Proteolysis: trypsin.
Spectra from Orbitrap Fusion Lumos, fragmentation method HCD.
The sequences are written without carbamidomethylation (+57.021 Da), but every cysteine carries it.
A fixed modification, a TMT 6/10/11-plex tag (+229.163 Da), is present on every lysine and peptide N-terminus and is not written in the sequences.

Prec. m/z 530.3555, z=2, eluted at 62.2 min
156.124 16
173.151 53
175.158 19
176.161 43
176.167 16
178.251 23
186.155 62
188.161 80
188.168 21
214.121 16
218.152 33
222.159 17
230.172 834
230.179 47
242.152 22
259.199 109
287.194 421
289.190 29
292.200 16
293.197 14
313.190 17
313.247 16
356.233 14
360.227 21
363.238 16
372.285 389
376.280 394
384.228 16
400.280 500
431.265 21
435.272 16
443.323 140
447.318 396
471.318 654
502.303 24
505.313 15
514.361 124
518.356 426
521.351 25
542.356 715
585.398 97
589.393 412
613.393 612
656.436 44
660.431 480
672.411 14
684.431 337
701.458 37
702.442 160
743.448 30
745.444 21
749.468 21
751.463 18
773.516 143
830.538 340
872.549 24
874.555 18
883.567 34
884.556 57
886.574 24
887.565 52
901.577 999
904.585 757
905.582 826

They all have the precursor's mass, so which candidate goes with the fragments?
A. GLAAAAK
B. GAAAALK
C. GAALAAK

Answer: A, GLAAAAK.

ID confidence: very strong
Matched peaks: 230.172: intact tag | 542.356: b4 | 471.318: b3 | 613.393: b5 | 400.280: b2 | 660.431: y5 | 518.356: y3 | 287.194: b1 | 589.393: y4 | 447.318: y2 | 376.280: y1 | 372.285: a2 | 684.431: b6 | 773.516: y6 | 443.323: a3 | 514.361: a4 | 259.199: a1 | 585.398: a5 | 656.436: a6 | 521.351: parent-H2O++ | 214.121: internal AAA